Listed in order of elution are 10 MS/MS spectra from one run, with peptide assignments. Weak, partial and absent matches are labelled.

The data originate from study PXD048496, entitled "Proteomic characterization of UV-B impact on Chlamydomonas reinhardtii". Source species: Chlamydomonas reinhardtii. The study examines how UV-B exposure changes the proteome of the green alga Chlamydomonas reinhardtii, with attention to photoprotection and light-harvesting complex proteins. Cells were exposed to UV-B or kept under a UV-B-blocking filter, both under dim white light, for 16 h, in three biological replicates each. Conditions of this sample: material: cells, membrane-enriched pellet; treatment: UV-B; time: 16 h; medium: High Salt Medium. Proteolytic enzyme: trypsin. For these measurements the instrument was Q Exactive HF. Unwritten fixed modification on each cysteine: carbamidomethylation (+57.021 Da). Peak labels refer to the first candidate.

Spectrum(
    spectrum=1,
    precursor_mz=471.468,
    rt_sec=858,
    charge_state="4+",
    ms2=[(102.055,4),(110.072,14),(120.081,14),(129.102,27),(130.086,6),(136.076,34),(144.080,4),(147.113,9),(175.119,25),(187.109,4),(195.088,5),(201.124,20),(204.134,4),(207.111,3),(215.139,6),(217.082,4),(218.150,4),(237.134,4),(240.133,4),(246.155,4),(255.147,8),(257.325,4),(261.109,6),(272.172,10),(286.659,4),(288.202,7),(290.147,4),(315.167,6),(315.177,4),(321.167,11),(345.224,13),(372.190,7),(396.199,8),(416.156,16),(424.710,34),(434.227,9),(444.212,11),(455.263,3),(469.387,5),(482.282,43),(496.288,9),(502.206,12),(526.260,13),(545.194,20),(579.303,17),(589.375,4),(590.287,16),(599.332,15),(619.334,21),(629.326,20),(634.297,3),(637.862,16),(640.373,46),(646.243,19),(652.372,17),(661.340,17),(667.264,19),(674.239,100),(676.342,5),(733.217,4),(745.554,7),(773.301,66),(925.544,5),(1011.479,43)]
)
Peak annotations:
- y1, 175.119
- y2, 288.202
- y3, 345.224
- y4, 482.282
- y5, 619.334
- y7^2, 396.199
- y8^2, 424.710
- y9, 1011.479
- b3, 416.156
- b4, 545.194
- b5, 674.239
- b6, 773.301
- a5, 646.243
- int(GH), 195.088
- imm(E), 102.055
- imm(H), 110.072
- imm(Y), 136.076
Peptide call: [Formyl]-YSHEEVVYGDGHHGLR
Estimated confidence: 85%
Not ruled out: something else [15%]
Elemental formula: C82H115N25O27; Neutral mass: 1881.843 Da

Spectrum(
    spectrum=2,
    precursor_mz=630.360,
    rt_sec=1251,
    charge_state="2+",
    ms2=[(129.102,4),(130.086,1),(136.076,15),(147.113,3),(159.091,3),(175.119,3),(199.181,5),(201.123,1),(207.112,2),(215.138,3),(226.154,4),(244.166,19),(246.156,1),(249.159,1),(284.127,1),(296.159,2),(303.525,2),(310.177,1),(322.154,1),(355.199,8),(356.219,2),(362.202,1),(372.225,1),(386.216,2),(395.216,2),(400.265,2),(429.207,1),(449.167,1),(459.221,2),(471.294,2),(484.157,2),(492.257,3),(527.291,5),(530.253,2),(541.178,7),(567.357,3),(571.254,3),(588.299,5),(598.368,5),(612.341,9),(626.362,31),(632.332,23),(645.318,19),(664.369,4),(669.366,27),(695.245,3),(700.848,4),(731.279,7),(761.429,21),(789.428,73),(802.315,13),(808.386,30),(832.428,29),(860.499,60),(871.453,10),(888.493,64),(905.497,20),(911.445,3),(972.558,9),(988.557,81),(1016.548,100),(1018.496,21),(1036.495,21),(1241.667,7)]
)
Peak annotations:
- y1, 147.113
- y2, 244.166
- y3, 372.225
- y4, 471.294
- b5, 527.291
- b6, 626.362
- b7, 789.428
- b7^2, 395.216
- b8, 888.493
- b9, 1016.548
- y1-18, 129.102
- y1-17, 130.086
- y2-18, 226.154
- y3-17, 355.199
- b7-18^2, 386.216
- b8-17, 871.453
- a6, 598.368
- a7, 761.429
- a8, 860.499
- a9, 988.557
- int(IT), 215.138
- imm(Y), 136.076
Peptide call: [Formyl]-RAITGVYVQPK
Estimated confidence: 40%
Not ruled out: RAIT[Formyl]GVYVQPK [10%]; something else [50%]
Neutral mass: 1258.705 Da

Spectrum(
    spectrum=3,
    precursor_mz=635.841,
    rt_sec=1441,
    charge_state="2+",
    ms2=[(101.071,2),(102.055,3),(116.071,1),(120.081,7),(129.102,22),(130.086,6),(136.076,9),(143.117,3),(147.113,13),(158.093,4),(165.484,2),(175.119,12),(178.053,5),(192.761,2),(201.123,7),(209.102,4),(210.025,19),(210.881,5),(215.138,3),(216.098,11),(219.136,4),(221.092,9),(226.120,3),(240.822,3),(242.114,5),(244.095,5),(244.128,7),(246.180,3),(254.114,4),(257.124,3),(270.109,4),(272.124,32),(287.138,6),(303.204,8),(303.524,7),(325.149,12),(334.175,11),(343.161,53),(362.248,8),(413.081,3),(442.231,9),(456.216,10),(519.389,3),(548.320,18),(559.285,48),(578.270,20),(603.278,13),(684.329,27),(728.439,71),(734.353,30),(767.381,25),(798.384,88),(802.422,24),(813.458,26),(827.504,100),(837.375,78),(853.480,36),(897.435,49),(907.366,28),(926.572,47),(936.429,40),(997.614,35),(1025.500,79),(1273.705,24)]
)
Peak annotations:
- y1, 147.113
- y2, 246.180
- y3, 303.204
- b4, 456.216
- b6, 684.329
- b7, 798.384
- b8, 897.435
- b10, 1025.500
- y1-18, 129.102
- y1-17, 130.086
- int(LDN), 343.161
- int(LDNV), 442.231
Peptide call: [Formyl]-VRGDLDNVAGVK
Estimated confidence: 65%
Not ruled out: something else [35%]
Neutral mass: 1269.667 Da

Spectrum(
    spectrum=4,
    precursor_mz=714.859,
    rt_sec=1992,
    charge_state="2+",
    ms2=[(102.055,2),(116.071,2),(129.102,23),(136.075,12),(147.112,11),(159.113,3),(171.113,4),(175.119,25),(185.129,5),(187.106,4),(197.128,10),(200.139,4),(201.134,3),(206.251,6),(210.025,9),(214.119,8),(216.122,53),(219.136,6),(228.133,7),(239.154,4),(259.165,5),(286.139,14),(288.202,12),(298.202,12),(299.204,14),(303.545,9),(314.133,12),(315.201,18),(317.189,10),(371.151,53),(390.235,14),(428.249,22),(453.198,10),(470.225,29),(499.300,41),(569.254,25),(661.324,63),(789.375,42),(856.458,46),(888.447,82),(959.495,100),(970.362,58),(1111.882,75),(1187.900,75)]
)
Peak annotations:
- y1, 175.119
- y3, 317.189
- y7, 661.324
- y8, 789.375
- y9, 888.447
- y10, 959.495
- b3, 314.133
- b4, 371.151
- b5, 470.225
- a3, 286.139
- int(VA), 171.113
- int(VQ-28), 200.139
- int(VQ), 228.133
Peptide call: [Formyl]-ADVGVAVQGATDAAR
Estimated confidence: 60%
Not ruled out: something else [40%]
Neutral mass: 1427.703 Da

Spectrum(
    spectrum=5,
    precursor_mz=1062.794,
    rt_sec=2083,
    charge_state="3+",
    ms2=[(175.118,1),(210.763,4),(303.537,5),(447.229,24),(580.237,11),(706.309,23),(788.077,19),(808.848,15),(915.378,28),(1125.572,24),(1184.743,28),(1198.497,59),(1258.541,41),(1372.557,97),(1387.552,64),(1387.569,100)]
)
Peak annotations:
- y1, 175.118
- y5, 447.229
- y8, 706.309
- y14, 1198.497
- y16, 1372.557
- b8, 915.378
- b10^2, 580.237
- b11, 1258.541
- b12, 1387.569
Peptide call: RNDDGEEVEDVEVEVVSSGSSSSSGSN[Deamidated]GASGR isolated at M+1
Estimated confidence: 90%
Elemental formula: C122H197N39O61; Neutral mass: 3185.360 Da (M+1 peak)

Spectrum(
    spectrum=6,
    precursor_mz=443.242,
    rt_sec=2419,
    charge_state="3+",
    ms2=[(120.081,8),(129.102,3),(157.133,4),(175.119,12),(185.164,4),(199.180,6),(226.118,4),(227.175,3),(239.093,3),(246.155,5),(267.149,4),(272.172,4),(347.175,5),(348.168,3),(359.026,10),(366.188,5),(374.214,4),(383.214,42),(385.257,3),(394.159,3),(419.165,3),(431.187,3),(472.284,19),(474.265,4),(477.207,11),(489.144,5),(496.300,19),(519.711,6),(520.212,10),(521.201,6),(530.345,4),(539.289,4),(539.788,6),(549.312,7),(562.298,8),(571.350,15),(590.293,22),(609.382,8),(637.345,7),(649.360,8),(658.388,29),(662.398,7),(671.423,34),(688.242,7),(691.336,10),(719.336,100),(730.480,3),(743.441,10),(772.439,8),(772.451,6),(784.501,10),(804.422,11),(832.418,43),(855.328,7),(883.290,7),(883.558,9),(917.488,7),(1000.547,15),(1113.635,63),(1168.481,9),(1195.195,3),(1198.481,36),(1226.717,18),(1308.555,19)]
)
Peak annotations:
- y1, 175.119
- y2, 246.155
- y3, 383.214
- y4, 496.300
- y5, 609.382
- b2, 348.168
- b3, 477.207
- b4, 590.293
- b5, 719.336
- b6, 832.418
- y3-17, 366.188
- a4, 562.298
- a5, 691.336
- a6, 804.422
Peptide call: [Formyl]-YRELELIHAR
Estimated confidence: 75%
Not ruled out: something else [25%]
Neutral mass: 1326.704 Da

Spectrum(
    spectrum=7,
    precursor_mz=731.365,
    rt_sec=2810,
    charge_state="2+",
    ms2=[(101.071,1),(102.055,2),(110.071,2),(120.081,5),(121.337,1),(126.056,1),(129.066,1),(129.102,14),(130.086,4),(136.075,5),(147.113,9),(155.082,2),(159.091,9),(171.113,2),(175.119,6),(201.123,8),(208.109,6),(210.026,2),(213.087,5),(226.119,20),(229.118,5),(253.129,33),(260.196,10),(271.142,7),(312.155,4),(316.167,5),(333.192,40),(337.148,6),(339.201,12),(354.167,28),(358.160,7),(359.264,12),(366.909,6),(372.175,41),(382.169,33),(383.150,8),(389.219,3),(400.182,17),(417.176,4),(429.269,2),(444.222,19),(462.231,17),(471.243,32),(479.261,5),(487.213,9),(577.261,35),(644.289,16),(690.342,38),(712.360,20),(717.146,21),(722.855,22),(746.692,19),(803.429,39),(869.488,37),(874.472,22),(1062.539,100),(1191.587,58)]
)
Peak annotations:
- y1, 147.113
- y2, 333.192
- y3, 462.231
- y4, 577.261
- y5, 690.342
- y6, 803.429
- y7, 874.472
- y9, 1062.539
- y10, 1191.587
- b2, 271.142
- b3, 400.182
- b4, 487.213
- y1-18, 129.102
- y1-17, 130.086
- y2-17, 316.167
- y3-18, 444.222
- y8-18^2, 479.261
- b2-18, 253.129
- b3-18, 382.169
- b3-17, 383.150
- precursor-17^2, 722.855
- int(LD-28), 201.123
- int(LD), 229.118
- int(LDE), 358.160
- int(LLDE), 471.243
- imm(E), 102.055
- imm(W), 159.091
Peptide call: [Formyl]-NKESTALLDEWK
Estimated confidence: 90%
Elemental formula: C64H100N16O23; Neutral mass: 1460.715 Da

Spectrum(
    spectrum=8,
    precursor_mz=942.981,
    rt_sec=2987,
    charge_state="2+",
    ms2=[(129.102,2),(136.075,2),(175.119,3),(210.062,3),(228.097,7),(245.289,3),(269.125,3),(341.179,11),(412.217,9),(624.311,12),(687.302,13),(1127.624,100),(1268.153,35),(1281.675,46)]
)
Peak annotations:
- y1, 175.119
- y9, 1127.624
- b2, 228.097
- b3, 341.179
- b4, 412.217
- b6, 687.302
Peptide call: [Formyl]-AQLAQM[Oxidation]APVVKDEWVR
Estimated confidence: 40%
Not ruled out: something else [60%]
Neutral mass: 1883.947 Da

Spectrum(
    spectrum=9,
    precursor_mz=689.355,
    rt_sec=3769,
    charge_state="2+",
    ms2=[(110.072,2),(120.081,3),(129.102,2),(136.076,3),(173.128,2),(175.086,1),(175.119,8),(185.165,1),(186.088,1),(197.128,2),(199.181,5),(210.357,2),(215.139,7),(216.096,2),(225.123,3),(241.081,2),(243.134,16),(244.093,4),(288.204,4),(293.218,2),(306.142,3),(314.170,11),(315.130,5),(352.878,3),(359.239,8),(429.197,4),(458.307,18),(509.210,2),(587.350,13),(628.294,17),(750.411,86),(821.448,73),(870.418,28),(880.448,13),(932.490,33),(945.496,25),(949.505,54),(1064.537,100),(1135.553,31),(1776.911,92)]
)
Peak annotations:
- y1, 175.119
- y2, 288.204
- y3, 359.239
- y4, 458.307
- y5, 587.350
- y6, 750.411
- y7, 821.448
- y8, 949.505
- y9, 1064.537
- b2, 243.134
- b3, 314.170
- b4, 429.197
- b6, 628.294
- y8-17, 932.490
- b2-18, 225.123
- a2, 215.139
- int(DQ-28), 216.096
- int(DQ), 244.093
- int(ADQ), 315.130
- imm(Y), 136.076
Peptide call: [Formyl]-TIADQAYEVALR
Estimated confidence: 90%
Elemental formula: C60H96N16O21; Neutral mass: 1376.695 Da

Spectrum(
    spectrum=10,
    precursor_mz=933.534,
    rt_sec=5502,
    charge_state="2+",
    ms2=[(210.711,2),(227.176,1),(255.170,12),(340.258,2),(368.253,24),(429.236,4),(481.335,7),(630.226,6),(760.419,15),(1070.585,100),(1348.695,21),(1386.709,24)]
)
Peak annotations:
- y7, 760.419
- y10, 1070.585
- b2, 255.170
- b3, 368.253
- b4, 481.335
- y4-17, 429.236
- a2, 227.176
- a3, 340.258
Peptide call: [Formyl]-IILISDIPNVGKEGEIK
Estimated confidence: 40%
Not ruled out: something else [60%]
Neutral mass: 1865.053 Da